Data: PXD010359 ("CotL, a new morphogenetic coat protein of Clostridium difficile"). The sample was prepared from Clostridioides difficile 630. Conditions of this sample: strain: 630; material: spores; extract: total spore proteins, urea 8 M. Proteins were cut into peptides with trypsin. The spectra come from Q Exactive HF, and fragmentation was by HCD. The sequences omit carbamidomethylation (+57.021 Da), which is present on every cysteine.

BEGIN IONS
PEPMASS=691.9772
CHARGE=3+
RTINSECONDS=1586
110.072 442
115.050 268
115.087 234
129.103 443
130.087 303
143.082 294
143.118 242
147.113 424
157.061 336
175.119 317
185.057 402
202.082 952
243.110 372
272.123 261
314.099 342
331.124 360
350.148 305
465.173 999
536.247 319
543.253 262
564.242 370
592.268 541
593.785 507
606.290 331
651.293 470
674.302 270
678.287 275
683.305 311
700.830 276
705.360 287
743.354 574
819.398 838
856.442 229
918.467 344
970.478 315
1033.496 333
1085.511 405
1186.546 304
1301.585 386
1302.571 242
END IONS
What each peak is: 147.113 -> y1, 606.290 -> y5, 743.354 -> y6, 856.442 -> y7, 970.478 -> y8, 1085.511 -> y9, 543.253 -> y9^2, 1186.546 -> y10, 593.785 -> y10^2, 1301.585 -> y11, 651.293 -> y11^2, 700.830 -> y12^2, 202.082 -> b2, 331.124 -> b3, 129.103 -> y1-H2O, 130.087 -> y1-NH3, 185.057 -> b2-NH3, 314.099 -> b3-NH3, 243.110 -> internal NQ, 110.072 -> immonium H
Match: SNETNQVDTDNIHCEAVK (confidence 99%)
Error: +1.4 ppm
Matched intensity: 52%
Backbone bonds with an ion: 11 of 17
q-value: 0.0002
Source protein: DUF1540 domain-containing protein (CD630_23750, Q185P6)
Neutral mass: 2072.910 Da